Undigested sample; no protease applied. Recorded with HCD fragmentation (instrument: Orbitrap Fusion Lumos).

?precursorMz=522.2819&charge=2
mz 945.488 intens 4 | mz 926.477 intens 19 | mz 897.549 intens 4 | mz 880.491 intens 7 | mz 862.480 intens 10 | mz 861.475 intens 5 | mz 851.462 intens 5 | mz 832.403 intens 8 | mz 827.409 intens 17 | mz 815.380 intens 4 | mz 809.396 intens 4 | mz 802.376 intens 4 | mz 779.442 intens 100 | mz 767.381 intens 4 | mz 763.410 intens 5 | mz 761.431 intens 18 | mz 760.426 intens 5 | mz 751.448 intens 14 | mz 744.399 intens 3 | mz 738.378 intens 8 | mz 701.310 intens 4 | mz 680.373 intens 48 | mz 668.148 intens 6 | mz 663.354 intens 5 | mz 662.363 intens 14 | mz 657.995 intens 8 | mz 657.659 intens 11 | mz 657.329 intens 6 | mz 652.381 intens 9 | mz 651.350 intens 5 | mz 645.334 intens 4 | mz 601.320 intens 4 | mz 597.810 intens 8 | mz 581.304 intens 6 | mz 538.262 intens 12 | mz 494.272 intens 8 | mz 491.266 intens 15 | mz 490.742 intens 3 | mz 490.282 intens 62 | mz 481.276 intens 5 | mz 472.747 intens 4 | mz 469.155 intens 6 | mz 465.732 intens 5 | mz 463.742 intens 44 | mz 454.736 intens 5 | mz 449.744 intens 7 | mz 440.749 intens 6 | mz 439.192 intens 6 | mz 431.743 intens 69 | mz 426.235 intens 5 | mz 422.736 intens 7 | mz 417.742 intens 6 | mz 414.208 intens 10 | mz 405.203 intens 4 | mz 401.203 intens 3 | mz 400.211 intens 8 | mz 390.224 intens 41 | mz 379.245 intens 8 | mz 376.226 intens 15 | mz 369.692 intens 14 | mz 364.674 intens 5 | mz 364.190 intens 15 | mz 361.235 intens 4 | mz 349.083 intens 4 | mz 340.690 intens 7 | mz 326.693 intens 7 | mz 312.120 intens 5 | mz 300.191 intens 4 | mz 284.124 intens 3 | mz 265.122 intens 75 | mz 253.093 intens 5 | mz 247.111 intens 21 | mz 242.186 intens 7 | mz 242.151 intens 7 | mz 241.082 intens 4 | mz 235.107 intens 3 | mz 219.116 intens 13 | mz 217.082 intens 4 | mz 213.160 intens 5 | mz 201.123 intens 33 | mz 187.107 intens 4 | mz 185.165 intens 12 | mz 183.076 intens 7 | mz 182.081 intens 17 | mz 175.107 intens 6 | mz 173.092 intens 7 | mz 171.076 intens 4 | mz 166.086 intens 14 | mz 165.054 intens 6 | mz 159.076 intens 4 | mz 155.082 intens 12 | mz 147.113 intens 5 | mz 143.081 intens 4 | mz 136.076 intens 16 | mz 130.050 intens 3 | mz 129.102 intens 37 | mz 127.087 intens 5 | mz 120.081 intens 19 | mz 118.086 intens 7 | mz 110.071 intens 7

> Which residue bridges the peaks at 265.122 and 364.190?
Taking the difference yields 99.068, in agreement with valine (V), residue mass 99.068.

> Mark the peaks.
118.086 [y1 +V], 265.122 [y2 +M(ox)], 364.190 [y3 +V], 802.376 [y7], 242.186 [b2 +KL], 379.245 [b3 +H], 494.272 [b4 +D], 581.304 [b5 +S], 680.373 [b6 +V], 340.690 [b6^2], 779.442 [b7 +V], 390.224 [b7^2], 926.477 [b8 +M(ox)], 463.742 [b8^2], 201.123 [y2-CH4SO], 247.111 [y2-H2O], 300.191 [y3-CH4SO], 601.320 [y6-CH4SO], 738.378 [y7-CH4SO], 851.462 [y8-CH4SO], 361.235 [b3-H2O], 662.363 [b6-H2O], 761.431 [b7-H2O], 862.480 [b8-CH4SO], 454.736 [b8-H2O^2], 652.381 [a6], 751.448 [a7], 490.282 [precursor-CH4SO^2], 401.203 [internal DSVV], 439.192 [internal HDSV], 110.071 [H immonium]

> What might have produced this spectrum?
KLHDSVVM(ox)V
Probability correct: 0.99

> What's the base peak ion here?
The ion at m/z 779.442 is b7, corresponding to the first 7 residues (KLHDSVV), charge 1+.

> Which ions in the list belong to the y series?
y1, y2, y3 and y7.